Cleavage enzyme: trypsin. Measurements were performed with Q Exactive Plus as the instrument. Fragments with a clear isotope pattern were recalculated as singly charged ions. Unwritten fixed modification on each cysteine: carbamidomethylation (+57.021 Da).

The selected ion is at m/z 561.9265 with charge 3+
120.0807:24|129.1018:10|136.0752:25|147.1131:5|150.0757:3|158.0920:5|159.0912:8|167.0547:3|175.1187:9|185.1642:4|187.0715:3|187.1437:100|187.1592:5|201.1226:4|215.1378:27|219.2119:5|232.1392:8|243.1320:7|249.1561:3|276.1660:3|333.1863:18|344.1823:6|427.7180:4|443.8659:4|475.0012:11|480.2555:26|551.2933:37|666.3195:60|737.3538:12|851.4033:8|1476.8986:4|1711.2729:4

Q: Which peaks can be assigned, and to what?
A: 120.0807 Imm-F, 158.0920 y1-NH3, 175.1187 y1, 187.0715 int AD, 187.1437 a2, 215.1378 b2, 232.1392 y2, 243.1320 int IE, 333.1863 y3, 344.1823 b3, 480.2555 y4, 551.2933 y5, 666.3195 y6, 737.3538 y7, 851.4033 y8

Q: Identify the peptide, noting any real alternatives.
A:
- TIELDNM[Oxidation]NADAFTGR - high

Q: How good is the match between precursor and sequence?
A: Referenced to the computed m/z of 561.9263, the error is +0.4 ppm.

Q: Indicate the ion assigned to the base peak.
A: The ion observed at m/z 187.1437 is a2. It represents the first 2 residues (TI), charge 1+, minus CO.

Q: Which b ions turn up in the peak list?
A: b2 and b3.